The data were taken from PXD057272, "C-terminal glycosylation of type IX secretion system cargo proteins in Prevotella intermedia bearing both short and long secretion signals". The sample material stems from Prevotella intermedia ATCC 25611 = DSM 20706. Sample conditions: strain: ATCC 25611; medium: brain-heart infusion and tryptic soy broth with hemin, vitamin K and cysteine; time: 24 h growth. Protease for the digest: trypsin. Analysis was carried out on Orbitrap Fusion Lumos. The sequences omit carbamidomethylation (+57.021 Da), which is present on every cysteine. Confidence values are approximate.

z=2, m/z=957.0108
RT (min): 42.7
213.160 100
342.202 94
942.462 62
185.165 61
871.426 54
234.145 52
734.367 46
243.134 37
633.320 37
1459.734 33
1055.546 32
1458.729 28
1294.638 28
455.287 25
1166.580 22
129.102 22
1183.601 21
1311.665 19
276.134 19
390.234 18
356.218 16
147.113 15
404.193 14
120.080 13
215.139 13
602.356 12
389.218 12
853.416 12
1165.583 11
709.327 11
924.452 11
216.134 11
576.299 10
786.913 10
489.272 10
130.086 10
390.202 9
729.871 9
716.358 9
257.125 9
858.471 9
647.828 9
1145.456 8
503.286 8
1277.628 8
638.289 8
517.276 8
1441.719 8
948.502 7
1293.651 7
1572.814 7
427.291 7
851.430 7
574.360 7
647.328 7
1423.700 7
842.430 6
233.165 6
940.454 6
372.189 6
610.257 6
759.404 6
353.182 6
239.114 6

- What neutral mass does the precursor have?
  Subtract 1.00728 from the m/z and multiply the result by 2: 1912.007 Da.

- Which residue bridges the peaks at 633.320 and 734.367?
  The spacing of 101.047 matches threonine (T), whose residue mass is 101.048.

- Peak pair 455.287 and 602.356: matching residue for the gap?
  Between the peaks lies a gap of 147.069, matching phenylalanine (F), for which the residue mass is 147.068.

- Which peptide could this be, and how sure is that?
  VLELFQQIAHTGGEGVSK (high)

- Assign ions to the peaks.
  147.113 y1, 234.145 y2, 390.234 y4, 576.299 y6, 633.320 y7, 734.367 y8, 871.426 y9, 942.462 y10, 1055.546 y11, 1183.601 y12, 1311.665 y13, 1458.729 y14, 729.871 y14^2, 213.160 b2, 342.202 b3, 455.287 b4, 602.356 b5, 858.471 b7, 129.102 y1-H2O, 130.086 y1-NH3, 216.134 y2-H2O, 716.358 y8-H2O, 853.416 y9-H2O, 924.452 y10-H2O, 1166.580 y12-NH3, 1293.651 y13-H2O, 1294.638 y13-NH3, 647.328 y13-H2O^2, 647.828 y13-NH3^2, 1441.719 y14-NH3, 185.165 a2, 427.291 a4, 574.360 a5, 948.502 parent-NH3^2, 215.139 int(LE-CO), 239.114 int(HT), 243.134 int(LE), 257.125 int(QQ), 276.134 int(FQ), 356.218 int(LEL), 372.189 int(ELF-H2O), 389.218 int(LFQ), 390.202 int(ELF), 404.193 int(FQQ), 503.286 int(LELF), 517.276 int(LFQQ), 120.080 imm(F), 1459.734 y14 13C

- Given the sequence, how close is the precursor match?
  A theoretical m/z of 957.0100 puts the error at +0.8 ppm.

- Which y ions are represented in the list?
  y1, y2, y4, y6, y7, y8, y9, y10, y11, y12, y13 and y14.

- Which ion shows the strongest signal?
  At m/z 213.160 the ion is b2, which denotes the first 2 residues (VL), charge 1+.